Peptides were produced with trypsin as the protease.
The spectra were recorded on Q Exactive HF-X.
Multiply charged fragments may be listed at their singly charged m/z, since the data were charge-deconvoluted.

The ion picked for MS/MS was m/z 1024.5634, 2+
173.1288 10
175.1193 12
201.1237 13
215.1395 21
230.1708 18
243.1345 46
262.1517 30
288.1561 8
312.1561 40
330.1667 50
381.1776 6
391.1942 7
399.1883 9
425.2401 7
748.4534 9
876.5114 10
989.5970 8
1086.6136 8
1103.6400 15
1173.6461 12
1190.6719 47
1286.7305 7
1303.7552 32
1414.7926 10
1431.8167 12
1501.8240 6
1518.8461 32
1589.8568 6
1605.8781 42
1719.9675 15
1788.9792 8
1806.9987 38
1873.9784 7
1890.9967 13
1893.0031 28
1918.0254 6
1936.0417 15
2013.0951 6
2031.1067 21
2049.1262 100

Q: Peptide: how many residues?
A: Its length is 16 residues.

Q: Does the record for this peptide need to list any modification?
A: Modified: yes (a TMT 6/10/11-plex tag on K13).

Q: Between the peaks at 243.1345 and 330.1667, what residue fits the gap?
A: Delta = 87.0322; match: serine (S) (residue mass 87.0320).

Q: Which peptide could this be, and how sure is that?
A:
#1 IESLSSQLSNLQK(tmt)ESR	99%

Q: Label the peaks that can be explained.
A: 173.1288 is int. SL-CO; 175.1193 is y_1; 201.1237 is int. SL; 215.1395 is a_2; 230.1708 is intact tag; 243.1345 is b_2; 262.1517 is y_2; 288.1561 is int. SLS; 312.1561 is b_3-H2O; 330.1667 is b_3; 391.1942 is y_3; 425.2401 is b_4-H2O; 748.4534 is y_4; 876.5114 is y_5; 989.5970 is y_6; 1086.6136 is y_7-NH3; 1103.6400 is y_7; 1173.6461 is y_8-NH3; 1190.6719 is y_8; 1286.7305 is y_9-NH3; 1303.7552 is y_9; 1414.7926 is y_10-NH3; 1431.8167 is y_10; 1501.8240 is y_11-NH3; 1518.8461 is y_11; 1605.8781 is y_12; 1788.9792 is y_14-NH3; 1918.0254 is y_15-NH3

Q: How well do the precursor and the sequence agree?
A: Calc. m/z 1024.5629, error +0.5 ppm.

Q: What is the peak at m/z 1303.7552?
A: What appears at m/z 1303.7552 is y_9, namely the last 9 residues (LSNLQKESR), charge 1+.

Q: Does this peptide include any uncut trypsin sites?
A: Total missed: 1 (after K13).